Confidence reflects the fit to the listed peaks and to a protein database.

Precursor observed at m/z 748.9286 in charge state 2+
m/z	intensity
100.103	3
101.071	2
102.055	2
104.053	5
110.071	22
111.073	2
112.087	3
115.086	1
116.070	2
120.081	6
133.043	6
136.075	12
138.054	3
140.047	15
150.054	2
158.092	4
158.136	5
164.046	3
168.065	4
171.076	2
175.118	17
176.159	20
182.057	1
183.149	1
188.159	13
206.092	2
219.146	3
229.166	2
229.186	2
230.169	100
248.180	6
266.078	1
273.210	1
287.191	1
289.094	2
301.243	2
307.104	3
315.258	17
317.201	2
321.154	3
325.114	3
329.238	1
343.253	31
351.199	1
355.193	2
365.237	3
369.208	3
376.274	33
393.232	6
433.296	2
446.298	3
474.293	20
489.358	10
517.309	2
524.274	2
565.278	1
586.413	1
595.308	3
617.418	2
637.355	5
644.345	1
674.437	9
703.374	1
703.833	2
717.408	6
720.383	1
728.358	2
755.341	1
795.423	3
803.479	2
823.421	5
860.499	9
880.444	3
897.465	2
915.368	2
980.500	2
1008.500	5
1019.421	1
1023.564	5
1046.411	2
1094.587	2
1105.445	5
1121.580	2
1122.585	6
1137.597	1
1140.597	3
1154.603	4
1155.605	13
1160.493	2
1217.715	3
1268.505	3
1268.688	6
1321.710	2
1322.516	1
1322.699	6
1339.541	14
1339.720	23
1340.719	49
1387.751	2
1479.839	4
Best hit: (tmt)-LMYGEGQLK(tmt), 99%
Mods: a TMT 6/10/11-plex tag on the N-terminus and a TMT 6/10/11-plex tag on K9 | Elemental formula: C62[13C]8H115N13[15N]2O18S | Theoretical neutral mass: 1495.8474 Da | Mass error: -3.2 ppm | Intensity explained: 45% | Cleavages seen: 8 of 8 | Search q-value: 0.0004 | Source protein: 3-hydroxyanthranilate 3,4-dioxygenase (v1g178517, A7RIT9) | Species: Nematostella vectensis | Precursor neutral mass: 1495.843 Da | Order taken from the database: none
Fragment matches:
101.071 → imm. Q
102.055 → imm. E
104.053 → imm. M
136.075 → imm. Y
230.169 → whole tag
315.258 → a1
343.253 → b1
376.274 → y1
446.298 → a2
474.293 → b2
489.358 → y2
617.418 → y3
637.355 → b3
674.437 → y4
795.423 → a5
803.479 → y5
823.421 → b5
860.499 → y6
880.444 → b6
980.500 → a7
1008.500 → b7
1023.564 → y7
1121.580 → b8
1154.603 → y8

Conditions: This one is from Nematostella vectensis. Conditions of this sample: material: decellularized mesoglea (extracellular matrix). Protease for the digest: trypsin. Instrument used: Q Exactive.